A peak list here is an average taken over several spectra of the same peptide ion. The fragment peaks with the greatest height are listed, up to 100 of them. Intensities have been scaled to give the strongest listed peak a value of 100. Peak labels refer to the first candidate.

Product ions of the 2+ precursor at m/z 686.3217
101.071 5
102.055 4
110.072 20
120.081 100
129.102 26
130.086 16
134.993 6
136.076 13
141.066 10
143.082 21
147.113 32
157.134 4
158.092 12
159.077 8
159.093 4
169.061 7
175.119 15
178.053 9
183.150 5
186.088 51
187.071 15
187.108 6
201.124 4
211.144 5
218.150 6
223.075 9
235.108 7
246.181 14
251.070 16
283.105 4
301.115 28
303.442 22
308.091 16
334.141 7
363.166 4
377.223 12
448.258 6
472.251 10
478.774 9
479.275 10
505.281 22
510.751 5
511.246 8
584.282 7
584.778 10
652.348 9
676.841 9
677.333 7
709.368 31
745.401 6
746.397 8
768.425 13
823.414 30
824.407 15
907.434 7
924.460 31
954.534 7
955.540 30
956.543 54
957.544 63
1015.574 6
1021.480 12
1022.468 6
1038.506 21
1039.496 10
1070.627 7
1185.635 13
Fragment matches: {"y(1)": 147.113, "y(2)": 246.181, "y(3)": 377.223, "y(4)": 448.258, "y(5)": 505.281, "y(6)": 652.348, "y(7)": 709.368, "y(8)": 823.414, "y(9)": 924.460, "y(10)": 1038.506, "b(2)": 187.071, "b(3)": 334.141, "y(1)-18": 129.102, "y(1)-17": 130.086, "y(9)-17": 907.434, "y(10)-17": 1021.480, "y(10)-18^2": 510.751, "y(10)-17^2": 511.246, "y(11)-18^2": 584.282, "y(11)-17^2": 584.778, "b(2)-18": 169.061, "a(2)": 159.077, "internal FNT": 363.166, "imm F": 120.081, "y(8)+i": 824.407, "y(10)-17+i": 1022.468, "y(10)+i": 1039.496}
Peptide matches:
- ADFNTNGFGAMVK (confident, 99%)
PTMs: none
Formula: C60H90N16O19S
Calculated monoisotopic mass: 1370.6289 Da
Residues the ladder does not order: A1-D2

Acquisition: Sample organism: Escherichia coli. Tandem mass spectra were obtained by HCD.